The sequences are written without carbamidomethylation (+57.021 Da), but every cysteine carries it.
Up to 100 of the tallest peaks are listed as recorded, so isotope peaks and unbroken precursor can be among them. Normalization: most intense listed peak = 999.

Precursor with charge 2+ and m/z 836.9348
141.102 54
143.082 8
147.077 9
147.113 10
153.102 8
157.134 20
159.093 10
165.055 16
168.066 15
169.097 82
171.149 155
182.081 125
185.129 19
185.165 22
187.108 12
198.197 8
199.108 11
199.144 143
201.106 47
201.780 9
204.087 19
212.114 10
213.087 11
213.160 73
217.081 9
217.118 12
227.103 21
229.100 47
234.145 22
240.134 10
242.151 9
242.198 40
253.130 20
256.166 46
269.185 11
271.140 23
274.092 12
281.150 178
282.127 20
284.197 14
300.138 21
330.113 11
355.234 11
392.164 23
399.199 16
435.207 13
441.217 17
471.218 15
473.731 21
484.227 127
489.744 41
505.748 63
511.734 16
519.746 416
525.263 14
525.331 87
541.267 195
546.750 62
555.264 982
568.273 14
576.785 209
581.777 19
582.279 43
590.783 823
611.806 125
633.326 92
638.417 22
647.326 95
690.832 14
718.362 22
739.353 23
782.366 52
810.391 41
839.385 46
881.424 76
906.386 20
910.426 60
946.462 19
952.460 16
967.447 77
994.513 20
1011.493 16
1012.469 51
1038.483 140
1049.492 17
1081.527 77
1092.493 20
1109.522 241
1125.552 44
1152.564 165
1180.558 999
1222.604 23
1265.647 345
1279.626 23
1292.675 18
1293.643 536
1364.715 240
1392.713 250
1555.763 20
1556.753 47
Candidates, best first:
1. APMYYRGAQAAIVVY, 0.90
Molecular formula: C78H117N19O20S
Precursor mass error: +6.4 ppm
Share of listed intensity explained: 77%
Bond coverage: 11 of 14
Peak annotations:
a2 141.102
internal AA 143.082
internal AI-CO 157.134
b2 169.097
internal VV-CO 171.149
y1 182.081
internal AI 185.129
internal IV-CO 185.165
internal VV 199.144
internal PM-CO 201.106
internal IV 213.160
internal PM 229.100
internal AAI 256.166
internal AQA 271.140
y2 281.150
b3-H2O 282.127
internal AIV 284.197
b3 300.138
internal AAIV 355.234
internal PMY 392.164
b9^2 519.746
b10-NH3^2 546.750
b10^2 555.264
b11-H2O^2 581.777
b11^2 590.783
b12^2 647.326
b6 782.366
b7 839.385
b8 910.426
b9 1038.483
a10 1081.527
b10-NH3 1092.493
b10 1109.522
a11 1152.564
b11 1180.558
a12 1265.647
b12 1293.643
a13 1364.715
b13 1392.713

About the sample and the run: Digestion protocol: none (no protease). The instrument in this experiment was Q Exactive.